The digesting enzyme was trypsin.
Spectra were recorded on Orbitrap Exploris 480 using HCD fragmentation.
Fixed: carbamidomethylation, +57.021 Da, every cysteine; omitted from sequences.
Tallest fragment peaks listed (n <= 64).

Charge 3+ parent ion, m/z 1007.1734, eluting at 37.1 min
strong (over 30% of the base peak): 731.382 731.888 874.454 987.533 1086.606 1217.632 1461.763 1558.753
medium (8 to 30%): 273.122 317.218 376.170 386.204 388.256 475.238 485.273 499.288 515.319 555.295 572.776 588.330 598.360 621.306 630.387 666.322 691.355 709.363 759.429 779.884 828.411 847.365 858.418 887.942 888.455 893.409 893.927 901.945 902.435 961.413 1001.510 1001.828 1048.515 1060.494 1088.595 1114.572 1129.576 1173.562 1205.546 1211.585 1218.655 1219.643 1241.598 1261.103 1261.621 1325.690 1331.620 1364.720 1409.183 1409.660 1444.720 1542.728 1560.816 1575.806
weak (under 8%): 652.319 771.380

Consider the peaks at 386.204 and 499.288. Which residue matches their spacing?
That is a gap of 113.084, so it matches leucine or isoleucine (L/I) (residue mass 113.084).

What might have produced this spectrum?
ISNALVSDKGEGCINPFMVLN(+0.98)ELEAGLK (confidence 0.99)

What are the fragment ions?
* 317.218 = y(3)
* 388.256 = y(4)
* 630.387 = y(6)
* 759.429 = y(7)
* 874.454 = y(8)
* 987.533 = y(9)
* 1086.606 = y(10)
* 1217.632 = y(11)
* 1364.720 = y(12)
* 1461.763 = y(13)
* 731.382 = y(13)++
* 1575.806 = y(14)
* 1211.585 = y(22)++
* 1261.103 = y(23)++
* 386.204 = b(4)
* 499.288 = b(5)
* 598.360 = b(6)
* 1114.572 = b(11)
* 1331.620 = b(13)
* 666.322 = b(13)++
* 1444.720 = b(14)
* 1558.753 = b(15)
* 779.884 = b(15)++
* 828.411 = b(16)++
* 901.945 = b(17)++
* 485.273 = y(9)-H2O++
* 771.380 = b(15)-NH3++
* 1001.510 = parent-NH3+++
* 273.122 = SNA internal
* 376.170 = PFM internal
* 475.238 = PFMV internal
* 731.888 = y(13)++ M+1